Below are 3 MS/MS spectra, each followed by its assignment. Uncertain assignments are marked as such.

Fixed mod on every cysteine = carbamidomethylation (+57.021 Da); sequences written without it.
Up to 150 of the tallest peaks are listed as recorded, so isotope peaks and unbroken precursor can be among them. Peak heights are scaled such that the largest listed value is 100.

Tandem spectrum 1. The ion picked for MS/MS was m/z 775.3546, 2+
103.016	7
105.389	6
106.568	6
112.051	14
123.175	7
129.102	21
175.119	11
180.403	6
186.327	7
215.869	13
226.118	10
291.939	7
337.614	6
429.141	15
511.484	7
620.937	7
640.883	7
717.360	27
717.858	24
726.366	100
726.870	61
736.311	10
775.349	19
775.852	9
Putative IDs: unidentified

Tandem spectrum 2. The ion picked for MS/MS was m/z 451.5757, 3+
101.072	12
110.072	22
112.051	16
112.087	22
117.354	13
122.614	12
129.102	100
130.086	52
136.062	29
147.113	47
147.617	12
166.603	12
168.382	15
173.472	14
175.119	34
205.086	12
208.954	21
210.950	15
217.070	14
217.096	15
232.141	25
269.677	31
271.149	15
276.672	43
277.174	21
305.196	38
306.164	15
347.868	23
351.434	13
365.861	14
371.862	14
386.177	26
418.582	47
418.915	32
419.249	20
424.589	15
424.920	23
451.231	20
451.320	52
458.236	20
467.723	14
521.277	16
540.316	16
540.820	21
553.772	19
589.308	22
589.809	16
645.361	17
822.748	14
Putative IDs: no reliable match

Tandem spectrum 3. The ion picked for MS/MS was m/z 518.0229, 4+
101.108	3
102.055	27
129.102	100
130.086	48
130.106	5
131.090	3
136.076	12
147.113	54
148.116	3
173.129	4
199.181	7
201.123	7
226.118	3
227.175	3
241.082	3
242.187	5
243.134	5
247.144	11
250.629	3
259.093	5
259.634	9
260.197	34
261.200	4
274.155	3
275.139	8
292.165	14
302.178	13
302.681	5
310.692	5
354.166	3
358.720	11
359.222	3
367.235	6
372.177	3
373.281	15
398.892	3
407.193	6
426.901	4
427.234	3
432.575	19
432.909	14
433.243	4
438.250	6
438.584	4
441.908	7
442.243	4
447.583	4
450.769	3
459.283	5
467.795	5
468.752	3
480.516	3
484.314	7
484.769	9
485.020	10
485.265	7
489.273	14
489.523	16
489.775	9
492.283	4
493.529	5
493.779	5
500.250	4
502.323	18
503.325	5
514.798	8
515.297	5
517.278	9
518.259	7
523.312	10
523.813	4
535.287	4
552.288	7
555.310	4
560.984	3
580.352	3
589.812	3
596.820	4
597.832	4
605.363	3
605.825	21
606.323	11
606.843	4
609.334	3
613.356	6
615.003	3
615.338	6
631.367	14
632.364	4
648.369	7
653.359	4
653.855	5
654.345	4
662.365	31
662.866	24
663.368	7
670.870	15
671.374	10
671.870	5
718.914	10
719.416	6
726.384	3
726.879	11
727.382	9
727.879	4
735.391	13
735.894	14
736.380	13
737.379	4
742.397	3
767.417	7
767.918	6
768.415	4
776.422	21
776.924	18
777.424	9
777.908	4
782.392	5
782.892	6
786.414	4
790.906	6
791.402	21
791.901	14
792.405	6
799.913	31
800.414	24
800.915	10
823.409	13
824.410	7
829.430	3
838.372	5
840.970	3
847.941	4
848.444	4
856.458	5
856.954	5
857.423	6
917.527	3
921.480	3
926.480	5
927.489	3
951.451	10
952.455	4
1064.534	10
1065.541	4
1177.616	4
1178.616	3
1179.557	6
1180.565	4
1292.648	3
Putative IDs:
- KYKDIIRQPS[+79.9663]EEEIIK (high)
Mass error: +0.9 ppm
Protein: Astrocytic phosphoprotein PEA-15 (PEA15, Q15121)
Location: 107-122
Order taken from the database: K1-Y2, K3-D4, I6-R7, P9-E11
Fragment matches:
  147.11 y1
  260.20 y2
  373.28 y3
  502.32 y4
  631.37 y5
  292.17 b2
  535.29 b4
  648.37 b5
  459.28 b7 2+
  523.31 b8 2+
  129.10 y1-H2O
  130.09 y1-NH3
  242.19 y2-H2O
  484.31 y4-H2O
  613.36 y5-H2O
  742.40 y6-H2O
  829.43 y7-H3PO4
  926.48 y8-H3PO4
  605.83 y10-H3PO4 2+
  662.37 y11-H3PO4 2+
  718.91 y12-H3PO4 2+
  776.42 y13-H3PO4 2+
  274.16 b2-H2O
  275.14 b2-NH3
  259.63 b4-NH3 2+
  450.77 b7-NH3 2+
  514.80 b8-NH3 2+
  1292.65 b10-NH3
  670.87 b11-H3PO4 2+
  735.39 b12-H3PO4 2+
  799.91 b13-H3PO4 2+
  856.46 b14-H3PO4 2+
  101.11 a1
  493.53 parent-H3PO4 4+
  199.18 internal II-CO
  226.12 internal QP
  227.18 internal II
  241.08 internal EE-H2O
  243.13 internal EI
  259.09 internal EE
  354.17 internal EEI-H2O
  372.18 internal EEI
  407.19 internal YKD
  485.27 internal EEII
  102.06 imm(E)
  136.08 imm(Y)
  130.11 y1-H2O isotope
  131.09 y1-NH3 isotope
  148.12 y1 isotope
  261.20 y2 isotope
  493.78 parent-H3PO4 4+ isotope
  503.33 y4 isotope
  515.30 b8-NH3 2+ isotope
  523.81 b8 2+ isotope
  606.32 y10-H3PO4 2+ isotope
  632.36 y5 isotope
  662.87 y11-H3PO4 2+ isotope
  663.37 y11-H3PO4 2+ 2nd isotope
  671.37 b11-H3PO4 2+ isotope
  671.87 b11-H3PO4 2+ 2nd isotope
  719.42 y12-H3PO4 2+ isotope
  735.89 b12-H3PO4 2+ isotope
  776.92 y13-H3PO4 2+ isotope
  777.42 y13-H3PO4 2+ 2nd isotope
  800.41 b13-H3PO4 2+ isotope
  800.92 b13-H3PO4 2+ 2nd isotope
  856.95 b14-H3PO4 2+ isotope
  927.49 y8-H3PO4 isotope

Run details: The biological source of the sample is Homo sapiens. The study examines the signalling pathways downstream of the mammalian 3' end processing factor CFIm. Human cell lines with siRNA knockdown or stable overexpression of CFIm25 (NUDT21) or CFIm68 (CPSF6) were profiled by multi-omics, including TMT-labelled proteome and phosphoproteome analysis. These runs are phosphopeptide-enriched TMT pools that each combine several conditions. Spectra from Q Exactive HF.